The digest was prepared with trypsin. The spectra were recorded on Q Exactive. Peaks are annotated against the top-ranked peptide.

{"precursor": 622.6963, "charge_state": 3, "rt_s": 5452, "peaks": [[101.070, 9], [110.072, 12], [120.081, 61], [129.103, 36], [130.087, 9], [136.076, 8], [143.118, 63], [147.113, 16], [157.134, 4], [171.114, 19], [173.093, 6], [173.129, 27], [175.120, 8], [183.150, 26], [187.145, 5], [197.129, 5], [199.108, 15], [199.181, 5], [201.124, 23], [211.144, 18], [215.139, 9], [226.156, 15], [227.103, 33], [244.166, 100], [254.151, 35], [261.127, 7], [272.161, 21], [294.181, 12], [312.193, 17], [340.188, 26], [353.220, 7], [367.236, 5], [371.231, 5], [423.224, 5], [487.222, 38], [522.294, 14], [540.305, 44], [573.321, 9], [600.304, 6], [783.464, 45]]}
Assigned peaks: y1-H2O 129.103, y1-NH3 130.087, a2 143.118, y1 147.113, b2 171.114, internal-TV-CO 173.129, internal-LP-CO 183.150, internal-IT-CO 187.145, internal-IT-H2O 197.129, internal-PE-CO 199.108, internal-TV 201.124, internal-LP 211.144, internal-IT 215.139, y2-H2O 226.156, internal-PE 227.103, y2 244.166, b3-H2O 254.151, internal-IM(ox) 261.127, b3 272.161, internal-PLT-H2O 294.181, internal-PLT 312.193, internal-LPE 340.188, b4-H2O 353.220, b4 371.231, internal-PEIM(ox) 487.222, y9++ 522.294, internal-PLTID 540.305, y5 573.321, internal-PEIM(ox)I 600.304, y7 783.464
Peptide: GITVLPEIM(ox)IPLTIDPK
Certainty: 99%
Formula: C86H148N18O25S
Precursor error: +4.7 ppm
Explained intensity: 85%
Protein match: Pyruvate, phosphate dikinase (HMPREF9195_01459, A0AA87NQM2)
Protein positions: 712-728
Neutral mass: 1865.067 Da
Order taken from the database: G1-I2, L5-I8, M9-I10, P11-L12, T13-D15